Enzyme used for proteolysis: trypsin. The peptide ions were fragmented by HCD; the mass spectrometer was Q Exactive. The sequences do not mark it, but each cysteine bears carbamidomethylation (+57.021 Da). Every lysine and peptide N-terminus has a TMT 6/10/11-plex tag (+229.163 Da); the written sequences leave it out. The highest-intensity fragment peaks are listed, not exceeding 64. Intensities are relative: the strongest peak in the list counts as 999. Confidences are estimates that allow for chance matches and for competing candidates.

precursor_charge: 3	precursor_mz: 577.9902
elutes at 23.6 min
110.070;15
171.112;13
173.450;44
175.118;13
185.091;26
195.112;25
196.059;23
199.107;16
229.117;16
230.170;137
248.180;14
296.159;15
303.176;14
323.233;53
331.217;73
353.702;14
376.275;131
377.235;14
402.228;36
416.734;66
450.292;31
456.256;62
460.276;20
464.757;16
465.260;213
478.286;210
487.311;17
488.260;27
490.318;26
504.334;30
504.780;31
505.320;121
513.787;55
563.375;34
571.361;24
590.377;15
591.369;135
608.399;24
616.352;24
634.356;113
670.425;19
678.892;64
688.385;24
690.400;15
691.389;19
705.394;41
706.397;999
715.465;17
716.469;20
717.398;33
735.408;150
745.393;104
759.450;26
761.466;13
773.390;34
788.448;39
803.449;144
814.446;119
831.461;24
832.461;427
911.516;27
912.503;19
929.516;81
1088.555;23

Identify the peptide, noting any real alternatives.
TFIDPPPTEEK [near certain]

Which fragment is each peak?
int PT-CO = 171.11, int PP = 195.11, int PT = 199.11, int ID = 229.12, intact tag = 230.17, int PPT = 296.16, b(1) = 331.22, y(1) = 376.28, y(5)^2 = 416.73, a(2) = 450.29, y(6)-H2O^2 = 456.26, b(2)-H2O = 460.28, y(6)^2 = 465.26, b(2) = 478.29, y(2)-H2O = 487.31, y(7)-H2O^2 = 504.78, y(2) = 505.32, y(7)^2 = 513.79, a(3) = 563.38, b(3) = 591.37, y(3)-H2O = 616.35, y(3) = 634.36, b(4)-H2O = 688.39, b(4) = 706.40, y(4)-H2O = 717.40, y(4) = 735.41, b(5) = 803.45, y(5)-H2O = 814.45, y(5) = 832.46, y(6) = 929.52

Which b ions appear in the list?
b1, b2, b3, b4 and b5.